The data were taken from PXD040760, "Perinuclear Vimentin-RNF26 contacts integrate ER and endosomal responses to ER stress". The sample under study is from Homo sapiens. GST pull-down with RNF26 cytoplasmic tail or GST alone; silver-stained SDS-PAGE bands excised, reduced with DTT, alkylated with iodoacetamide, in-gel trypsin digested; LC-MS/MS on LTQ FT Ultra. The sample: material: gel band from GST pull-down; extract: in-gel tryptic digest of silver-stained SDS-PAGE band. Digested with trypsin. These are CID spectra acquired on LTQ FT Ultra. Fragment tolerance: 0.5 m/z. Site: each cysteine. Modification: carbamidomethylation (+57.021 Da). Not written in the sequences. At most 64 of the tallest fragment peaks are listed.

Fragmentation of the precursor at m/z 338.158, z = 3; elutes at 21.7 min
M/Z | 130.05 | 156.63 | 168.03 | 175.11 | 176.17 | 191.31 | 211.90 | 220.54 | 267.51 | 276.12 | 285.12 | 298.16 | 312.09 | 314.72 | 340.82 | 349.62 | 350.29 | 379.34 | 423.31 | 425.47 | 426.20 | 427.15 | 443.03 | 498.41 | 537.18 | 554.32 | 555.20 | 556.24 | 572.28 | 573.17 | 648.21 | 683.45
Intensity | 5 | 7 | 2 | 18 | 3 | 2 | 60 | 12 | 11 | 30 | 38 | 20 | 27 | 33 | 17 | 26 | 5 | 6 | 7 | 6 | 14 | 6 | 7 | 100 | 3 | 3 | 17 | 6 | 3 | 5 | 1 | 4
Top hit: QWEEQHR
Match confidence: 0.99
Molecular formula: C43H61N15O14 | Cleavages seen: 5 of 6 | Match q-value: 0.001 | From protein: E3 ubiquitin-protein ligase RNF31 (RNF31, Q96EP0) | Residues: 831-837 | Taxon: Homo sapiens | Neutral mass: 1011.452 Da
Matched peaks: 156.63 y2++, 175.11 y1, 220.54 y3++, 276.12 y4-H2O++, 285.12 y4++, 298.16 b2-NH3, 312.09 y2, 340.82 y5-H2O++, 349.62 y5++, 426.20 b3-H2O, 555.20 b4-H2O, 556.24 b4-H2O 13C, 573.17 b4